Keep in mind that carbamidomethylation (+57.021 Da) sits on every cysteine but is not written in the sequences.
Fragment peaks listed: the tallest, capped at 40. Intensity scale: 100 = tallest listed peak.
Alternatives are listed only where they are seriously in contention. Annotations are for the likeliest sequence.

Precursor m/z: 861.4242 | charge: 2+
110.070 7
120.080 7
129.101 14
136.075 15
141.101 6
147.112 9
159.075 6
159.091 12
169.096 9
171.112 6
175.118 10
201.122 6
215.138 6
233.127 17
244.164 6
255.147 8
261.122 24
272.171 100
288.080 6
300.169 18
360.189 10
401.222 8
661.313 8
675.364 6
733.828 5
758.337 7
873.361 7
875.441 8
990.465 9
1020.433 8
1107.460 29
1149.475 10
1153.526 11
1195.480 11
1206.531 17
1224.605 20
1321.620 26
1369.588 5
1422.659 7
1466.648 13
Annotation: 129.101 y1-H2O; 136.075 Y immonium; 141.101 internal PA-CO; 147.112 y1; 159.091 W immonium; 169.096 internal PA; 215.138 internal LT; 272.171 a2; 300.169 b2; 661.313 y12 2+; 675.364 y6; 875.441 y8; 990.465 y9; 1153.526 y10; 1321.620 y12; 1422.659 y13
Putative peptide: WLTPAYDAETQAEVK (high, 99%)
PTMs: none; Molecular formula: C78H116N18O26

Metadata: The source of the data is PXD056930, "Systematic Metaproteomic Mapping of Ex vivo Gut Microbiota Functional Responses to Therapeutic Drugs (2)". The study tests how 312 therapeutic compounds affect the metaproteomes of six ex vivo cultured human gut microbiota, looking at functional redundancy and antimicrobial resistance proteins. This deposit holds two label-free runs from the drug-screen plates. Experimental condition: organism: human gut metagenome; material: feces (ex vivo cultured gut microbiota). The proteins were cleaved with trypsin. Data were collected with HCD fragmentation on Orbitrap Exploris 480.